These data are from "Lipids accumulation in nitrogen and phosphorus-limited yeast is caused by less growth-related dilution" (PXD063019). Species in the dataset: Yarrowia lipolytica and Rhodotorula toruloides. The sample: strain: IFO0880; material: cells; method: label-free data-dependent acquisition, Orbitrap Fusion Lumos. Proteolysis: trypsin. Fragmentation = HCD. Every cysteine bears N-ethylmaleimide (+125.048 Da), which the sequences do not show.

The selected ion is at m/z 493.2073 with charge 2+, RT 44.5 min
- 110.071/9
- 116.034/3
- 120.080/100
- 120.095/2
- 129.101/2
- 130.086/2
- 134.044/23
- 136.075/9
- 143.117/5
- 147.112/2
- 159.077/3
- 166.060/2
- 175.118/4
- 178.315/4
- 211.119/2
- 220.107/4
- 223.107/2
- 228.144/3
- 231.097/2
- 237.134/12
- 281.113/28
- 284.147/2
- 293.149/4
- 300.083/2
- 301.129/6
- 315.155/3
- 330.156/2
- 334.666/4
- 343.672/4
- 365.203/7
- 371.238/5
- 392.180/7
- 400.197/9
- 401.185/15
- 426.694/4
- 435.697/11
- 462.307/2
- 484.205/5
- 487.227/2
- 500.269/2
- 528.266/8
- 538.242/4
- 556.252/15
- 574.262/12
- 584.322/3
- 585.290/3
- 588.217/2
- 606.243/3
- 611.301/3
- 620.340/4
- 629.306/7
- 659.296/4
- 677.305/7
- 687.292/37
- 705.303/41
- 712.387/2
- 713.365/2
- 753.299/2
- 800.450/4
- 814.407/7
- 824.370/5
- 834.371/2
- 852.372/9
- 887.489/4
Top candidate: VHYSSMFD - 0.98
Modified residues: none
Chemical formula: C44H60N10O14S
Error: -1.1 ppm
Intensity explained: 66%
Cleavages seen: 6 of 7
Order not fixed by the main ion series: V1-H2
Fragment annotation:
- y1+, 134.04
- y2+, 281.11
- b2+, 237.13
- b3+, 400.20
- b4+, 487.23
- b5+, 574.26
- b6+, 705.30
- b7+, 852.37
- b7++, 426.69
- y1-H2O+, 116.03
- b5-H2O+, 556.25
- b6-H2O+, 687.29
- a6+, 677.31
- a7+, 824.37
- prec-H2O++, 484.21
- internal HY, 301.13
- immonium H, 110.07
- immonium F, 120.08
- immonium Y, 136.08